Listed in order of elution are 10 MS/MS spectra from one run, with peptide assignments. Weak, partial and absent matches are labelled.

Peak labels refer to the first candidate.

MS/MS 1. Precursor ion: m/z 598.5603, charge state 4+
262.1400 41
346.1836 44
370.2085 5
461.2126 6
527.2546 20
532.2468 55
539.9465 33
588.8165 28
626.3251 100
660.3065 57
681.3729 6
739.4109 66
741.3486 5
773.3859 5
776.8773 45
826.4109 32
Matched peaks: 346.1836 is y3; 461.2126 is y4; 532.2468 is y5; 660.3065 is y6; 773.3859 is y7; 776.8773 is y14++; 826.4109 is y15++; 527.2546 is b5; 626.3251 is b6; 739.4109 is b7; 370.2085 is b7++; 539.9465 is b15+++
Proposed peptides:
1. DRAPSVLVAEKGHQEIQADGNR picked at isotope +1 [fairly high, 90%]

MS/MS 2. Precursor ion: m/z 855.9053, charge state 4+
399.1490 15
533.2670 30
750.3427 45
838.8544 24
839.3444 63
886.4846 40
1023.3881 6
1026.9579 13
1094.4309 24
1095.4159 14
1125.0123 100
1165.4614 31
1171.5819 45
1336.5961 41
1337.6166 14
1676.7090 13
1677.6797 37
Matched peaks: 533.2670 is y5; 1336.5961 is y12; 1026.9579 is y18++; 1125.0123 is y20++; 750.3427 is y20+++; 1171.5819 is b10
Proposed peptides:
1. ELKKEDEDALPVEDENTKPEDDAYLAETGR picked at isotope +1 [low, 60%]

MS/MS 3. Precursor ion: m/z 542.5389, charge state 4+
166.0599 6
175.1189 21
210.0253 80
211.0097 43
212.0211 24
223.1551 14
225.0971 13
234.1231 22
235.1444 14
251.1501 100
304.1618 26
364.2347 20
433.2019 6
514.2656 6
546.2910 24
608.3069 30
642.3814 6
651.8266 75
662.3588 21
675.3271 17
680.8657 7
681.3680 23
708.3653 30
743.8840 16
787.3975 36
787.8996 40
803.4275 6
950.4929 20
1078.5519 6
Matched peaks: 175.1189 is y1; 304.1618 is y2; 433.2019 is y3; 546.2910 is y4; 675.3271 is y5; 803.4275 is y6; 950.4929 is y7; 1078.5519 is y8; 608.3069 is y9++; 651.8266 is y10++; 708.3653 is y11++; 743.8840 is y12++; 787.3975 is y13++; 251.1501 is b2; 364.2347 is b3; 662.3588 is b6-H2O; 223.1551 is a2; 225.0971 is int SH; 787.8996 is y13++ iso1
Proposed peptides:
1. LHLTQSALSHQFKELEER picked at isotope +1 [high, 99%]

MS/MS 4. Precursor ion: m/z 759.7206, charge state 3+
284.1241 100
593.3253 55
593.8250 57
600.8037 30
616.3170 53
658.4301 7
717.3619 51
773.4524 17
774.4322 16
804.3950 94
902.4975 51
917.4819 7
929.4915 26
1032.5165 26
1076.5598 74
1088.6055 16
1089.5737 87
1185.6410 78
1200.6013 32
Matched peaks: 616.3170 is y5; 717.3619 is y6; 804.3950 is y7; 917.4819 is y8; 1032.5165 is y9; 1200.6013 is y11; 600.8037 is y11++; 929.4915 is b9; 1076.5598 is b10; 284.1241 is int PAD
Proposed peptides:
1. VSLSDKGELFPADLSTGQQQR picked at isotope +1 [fairly high, 90%]

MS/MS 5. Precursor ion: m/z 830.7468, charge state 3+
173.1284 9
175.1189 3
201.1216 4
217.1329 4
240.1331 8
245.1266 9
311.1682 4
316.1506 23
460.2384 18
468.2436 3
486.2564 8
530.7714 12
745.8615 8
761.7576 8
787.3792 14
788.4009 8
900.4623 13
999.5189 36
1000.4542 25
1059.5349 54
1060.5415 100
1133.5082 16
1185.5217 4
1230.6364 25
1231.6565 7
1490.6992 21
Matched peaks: 460.2384 is y4; 1133.5082 is y11; 1490.6992 is y14; 745.8615 is y14++; 787.3792 is b7; 900.4623 is b8; 999.5189 is b9
Proposed peptides:
1. HGYLTNTLVPFLGDGNTQTPESK picked at isotope +1 [low, 60%]

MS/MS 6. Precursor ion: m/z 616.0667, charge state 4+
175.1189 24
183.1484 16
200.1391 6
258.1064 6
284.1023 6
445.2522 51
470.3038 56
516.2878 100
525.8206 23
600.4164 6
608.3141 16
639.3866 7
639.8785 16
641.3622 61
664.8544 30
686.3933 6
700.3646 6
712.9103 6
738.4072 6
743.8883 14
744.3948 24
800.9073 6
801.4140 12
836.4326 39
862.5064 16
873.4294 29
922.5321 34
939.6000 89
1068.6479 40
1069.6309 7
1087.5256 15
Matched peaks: 175.1189 is y1; 738.4072 is y6; 608.3141 is y10++; 664.8544 is y11++; 700.3646 is y12++; 743.8883 is y13++; 800.9073 is y14++; 836.4326 is y15++; 284.1023 is b2-NH3; 744.3948 is y13++ iso1; 801.4140 is y14++ iso1
Proposed peptides:
1. WNLDFIANSALADKYHQLANR picked at isotope +1 [fairly high, 90%]

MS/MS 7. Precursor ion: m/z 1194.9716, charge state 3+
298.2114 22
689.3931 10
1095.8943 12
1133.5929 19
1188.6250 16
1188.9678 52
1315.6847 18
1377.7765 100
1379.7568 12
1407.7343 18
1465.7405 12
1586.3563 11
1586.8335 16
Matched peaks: 1377.7765 is y13; 689.3931 is y13++; 1407.7343 is y26++; 1095.8943 is y30+++; 1133.5929 is y31+++; 298.2114 is b3; 1188.9678 is precursor-H2O+++
Proposed peptides:
1. ALLLN(+0.98)QDGKTEEALELLESHPAQNGEVAPILLR [low, 40%]
2. ALLLNQ(+0.98)DGKTEEALELLESHPAQNGEVAPILLR [very low, 10%]
3. ALLLNQDGKTEEALELLESHPAQNGEVAPILLR picked at isotope +1 [very low, 5%]
The extra dalton could be deamidation or an isotope peak.

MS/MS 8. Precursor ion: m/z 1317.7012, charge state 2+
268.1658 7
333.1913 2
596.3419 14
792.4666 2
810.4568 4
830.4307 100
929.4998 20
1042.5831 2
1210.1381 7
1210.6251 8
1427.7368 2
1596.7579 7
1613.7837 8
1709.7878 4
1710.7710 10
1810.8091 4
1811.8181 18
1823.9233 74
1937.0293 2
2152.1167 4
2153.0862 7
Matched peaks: 333.1913 is y3; 1427.7368 is y13; 1613.7837 is y15; 1823.9233 is y17; 1937.0293 is y18; 2152.1167 is y20; 1210.1381 is y23++; 810.4568 is b8; 1596.7579 is y15-NH3; 792.4666 is b8-H2O; 268.1658 is int PAV; 596.3419 is int PAVTNL
Proposed peptides:
1. TLPAVTNLPIGEASNYFGQLTLTGR picked at isotope +1 [fairly high, 90%]

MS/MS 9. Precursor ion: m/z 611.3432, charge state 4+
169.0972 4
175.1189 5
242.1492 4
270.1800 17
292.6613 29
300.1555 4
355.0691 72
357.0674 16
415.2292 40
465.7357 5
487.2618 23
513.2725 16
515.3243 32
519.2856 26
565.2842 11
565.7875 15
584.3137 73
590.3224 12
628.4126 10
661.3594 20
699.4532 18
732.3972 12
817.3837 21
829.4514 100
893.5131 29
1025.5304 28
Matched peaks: 175.1189 is y1; 519.2856 is y5; 590.3224 is y6; 661.3594 is y7; 732.3972 is y8; 829.4514 is y9; 415.2292 is y9++; 817.3837 is b9; 242.1492 is int ALG; 270.1800 is int GLV
Proposed peptides:
1. FGLQGGDAALQALGLVVPAAAGSTVR picked at isotope +3 [fairly high, 90%]

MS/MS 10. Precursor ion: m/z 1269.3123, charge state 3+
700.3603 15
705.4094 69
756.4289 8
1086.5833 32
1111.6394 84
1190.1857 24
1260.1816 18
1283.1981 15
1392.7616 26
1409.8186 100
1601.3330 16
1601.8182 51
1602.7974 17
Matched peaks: 1086.5833 is y11; 1409.8186 is y14; 705.4094 is y14++; 1111.6394 is y22++; 1392.7616 is y27++
Proposed peptides:
1. NDEDFGQTLGYWGVPSGPYVVIPLLGPSTVRDGVAK picked at isotope +2 [low, 45%]
2. N(+0.98)DEDFGQTLGYWGVPSGPYVVIPLLGPSTVRDGVAK picked at isotope +1 [very low, 10%]
The extra dalton could be deamidation or an isotope peak.

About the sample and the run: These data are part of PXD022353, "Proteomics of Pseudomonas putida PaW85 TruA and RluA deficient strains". The sample material stems from Pseudomonas putida KT2440. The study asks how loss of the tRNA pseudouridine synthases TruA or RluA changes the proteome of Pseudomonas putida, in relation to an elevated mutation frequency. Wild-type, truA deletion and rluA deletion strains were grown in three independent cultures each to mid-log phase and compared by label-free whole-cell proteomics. Protease for the digest: trypsin. Acquired on LTQ Orbitrap XL.